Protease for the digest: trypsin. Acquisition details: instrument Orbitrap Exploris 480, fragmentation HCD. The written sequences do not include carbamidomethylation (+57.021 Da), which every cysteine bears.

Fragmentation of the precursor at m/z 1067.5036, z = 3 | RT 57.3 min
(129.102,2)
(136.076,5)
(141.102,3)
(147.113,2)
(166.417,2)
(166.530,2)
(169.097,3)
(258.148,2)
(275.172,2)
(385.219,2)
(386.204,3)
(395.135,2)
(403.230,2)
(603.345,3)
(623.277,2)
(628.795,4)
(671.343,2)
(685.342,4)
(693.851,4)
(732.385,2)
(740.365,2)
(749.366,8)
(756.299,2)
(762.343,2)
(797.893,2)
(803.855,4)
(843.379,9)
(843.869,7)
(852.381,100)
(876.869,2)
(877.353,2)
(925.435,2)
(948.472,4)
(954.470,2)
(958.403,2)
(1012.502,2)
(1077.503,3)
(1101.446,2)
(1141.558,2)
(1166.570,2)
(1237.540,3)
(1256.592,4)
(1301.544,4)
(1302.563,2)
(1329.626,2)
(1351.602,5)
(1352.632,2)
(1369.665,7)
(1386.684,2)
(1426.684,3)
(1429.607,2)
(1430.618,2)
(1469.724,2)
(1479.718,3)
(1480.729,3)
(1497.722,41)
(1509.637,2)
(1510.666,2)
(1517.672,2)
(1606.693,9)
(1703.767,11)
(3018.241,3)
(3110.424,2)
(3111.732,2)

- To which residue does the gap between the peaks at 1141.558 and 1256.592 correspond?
  The residue matching the gap of 115.034 is aspartate (D), residue mass 115.027.

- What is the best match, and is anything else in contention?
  {"APYTLDTLHEDLQPPGTNCESEESIQQK": "90%"}

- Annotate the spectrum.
  852.381 = y15^2+, 1497.722 = b13, 1703.767 = y15, 843.379 = y15-H2O^2+, 1606.693 = y14, 749.366 = b13^2+, 843.869 = y15-NH3^2+, 1369.665 = b12, 136.076 = imm(Y), 685.342 = b12^2+, 803.855 = y14^2+, 1256.592 = b11, 628.795 = b11^2+, 948.472 = y8, 169.097 = b2, 141.102 = a2, 603.345 = y5, 1480.729 = b13-H2O isotope, 1237.540 = y10, 386.204 = y3-NH3, 1479.718 = b13-H2O, 1077.503 = y9, 258.148 = y2-NH3, 275.172 = y2, 147.113 = y1, 1141.558 = b10, 1509.637 = y13, 740.365 = b13-H2O^2+, 1469.724 = a13, 732.385 = y6, 403.230 = y3, 1012.502 = b9, 129.102 = y1-H2O, 385.219 = y3-H2O, 797.893 = b14^2+

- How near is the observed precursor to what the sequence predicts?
  The deviation from the calculated m/z of 1067.4945 is +8.6 ppm.

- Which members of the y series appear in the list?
  y1, y2, y3, y5, y6, y8, y9, y10, y13, y14 and y15.

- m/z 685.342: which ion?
  The peak at m/z 685.342 comes from b12^2+, that is, the first 12 residues (APYTLDTLHEDL), charge 2+.

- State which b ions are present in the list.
  b2, b9, b10, b11, b12, b13 and b14.